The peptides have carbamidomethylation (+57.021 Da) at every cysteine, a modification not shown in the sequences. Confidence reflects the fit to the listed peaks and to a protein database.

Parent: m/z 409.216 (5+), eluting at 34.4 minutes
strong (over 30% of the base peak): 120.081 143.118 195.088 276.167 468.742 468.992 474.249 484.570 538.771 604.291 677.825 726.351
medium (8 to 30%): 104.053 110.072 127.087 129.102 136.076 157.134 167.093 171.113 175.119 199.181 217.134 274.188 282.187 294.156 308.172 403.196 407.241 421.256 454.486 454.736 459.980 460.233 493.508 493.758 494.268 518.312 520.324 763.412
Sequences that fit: {"AVGHLIPFMEKEREETR": "99%"}
PTMs: none; Molecular formula: C89H144N26O27S; Bond coverage: 8 of 16; From protein: Methionine synthase (MTR, Q99707); Organism: Homo sapiens; Residues whose order the peaks leave open: A1-V2, G3-I6, K11-E15
Labelled peaks:
ion	m/z
y(1)	175.119
y(2)	276.167
y(7)^2	474.249
y(8)^2	538.771
y(9)^2	604.291
y(9)^3	403.196
y(10)^2	677.825
y(11)^2	726.351
y(11)^3	484.570
b(2)	171.113
a(2)	143.118
GH-CO internal	167.093
GH internal	195.088
VGH internal	294.156
GHL internal	308.172
VGHL internal	407.241
GHLI internal	421.256
immonium M	104.053
immonium H	110.072
immonium F	120.081

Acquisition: The origin of the sample is Homo sapiens. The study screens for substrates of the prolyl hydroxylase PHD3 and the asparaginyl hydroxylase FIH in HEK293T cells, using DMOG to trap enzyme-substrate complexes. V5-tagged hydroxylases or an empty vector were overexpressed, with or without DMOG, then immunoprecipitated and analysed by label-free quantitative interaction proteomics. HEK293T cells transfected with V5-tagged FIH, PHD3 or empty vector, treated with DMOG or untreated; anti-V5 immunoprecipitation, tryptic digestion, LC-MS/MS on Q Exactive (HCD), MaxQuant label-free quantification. Sample conditions: strain: HEK293T; medium: DMEM with 10% fetal calf serum and 2 mM glutamine; method: Q Exactive, HCD, label-free. The proteins were cleaved with trypsin. Tandem mass spectra were obtained by HCD.